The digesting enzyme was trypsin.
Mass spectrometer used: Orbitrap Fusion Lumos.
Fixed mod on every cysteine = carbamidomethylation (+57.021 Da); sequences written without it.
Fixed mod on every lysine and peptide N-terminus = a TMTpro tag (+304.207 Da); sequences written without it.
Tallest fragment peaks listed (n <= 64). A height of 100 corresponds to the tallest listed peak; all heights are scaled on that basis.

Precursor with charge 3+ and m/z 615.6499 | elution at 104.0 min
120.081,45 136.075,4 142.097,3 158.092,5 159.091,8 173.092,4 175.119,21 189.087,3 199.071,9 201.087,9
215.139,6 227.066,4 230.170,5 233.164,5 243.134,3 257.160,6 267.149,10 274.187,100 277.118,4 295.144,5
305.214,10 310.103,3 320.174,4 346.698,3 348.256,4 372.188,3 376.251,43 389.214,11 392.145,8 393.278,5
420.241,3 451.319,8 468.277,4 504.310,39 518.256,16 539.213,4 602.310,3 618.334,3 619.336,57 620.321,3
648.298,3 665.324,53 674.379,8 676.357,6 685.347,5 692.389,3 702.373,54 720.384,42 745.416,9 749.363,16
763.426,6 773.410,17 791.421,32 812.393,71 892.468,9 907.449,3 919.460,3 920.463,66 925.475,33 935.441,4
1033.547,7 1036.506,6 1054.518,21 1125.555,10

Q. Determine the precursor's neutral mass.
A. Multiplying (m/z − 1.00728) by 3 gives a neutral mass of 1843.928 Da.

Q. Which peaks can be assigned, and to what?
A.
m/z 175.119: y(1)+
m/z 274.187: y(2)+
m/z 389.214: y(3)+
m/z 518.256: y(4)+
m/z 665.324: y(5)+
m/z 812.393: y(6)+
m/z 925.475: y(7)+
m/z 1054.518: y(8)+
m/z 1125.555: y(9)+
m/z 376.251: b(1)+
m/z 504.310: b(2)+
m/z 619.336: b(3)+
m/z 720.384: b(4)+
m/z 791.421: b(5)+
m/z 920.463: b(6)+
m/z 1033.547: b(7)+
m/z 158.092: y(1)-NH3+
m/z 257.160: y(2)-NH3+
m/z 372.188: y(3)-NH3+
m/z 648.298: y(5)-NH3+
m/z 1036.506: y(8)-H2O+
m/z 602.310: b(3)-NH3+
m/z 702.373: b(4)-H2O+
m/z 773.410: b(5)-H2O+
m/z 348.256: a(1)+
m/z 692.389: a(4)+
m/z 763.426: a(5)+
m/z 892.468: a(6)+
m/z 173.092: int(TA)
m/z 201.087: int(AE)
m/z 215.139: int(EL-CO)
m/z 243.134: int(EL)
m/z 267.149: int(FF-CO)
m/z 277.118: int(FE)
m/z 295.144: int(FF)
m/z 392.145: int(FED)
m/z 539.213: int(FFED)
m/z 120.081: imm. F
m/z 305.214: cleaved tag

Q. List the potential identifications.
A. AQDTAELFFEDVR
ID confidence: 99%

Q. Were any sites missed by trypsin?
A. No, none.

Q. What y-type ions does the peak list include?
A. y1, y2, y3, y4, y5, y6, y7, y8 and y9.

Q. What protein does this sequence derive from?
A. Long-chain specific acyl-CoA dehydrogenase, mitochondrial (Acadl, P51174), residues 255 to 267.

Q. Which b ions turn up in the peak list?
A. b1, b2, b3, b4, b5, b6 and b7.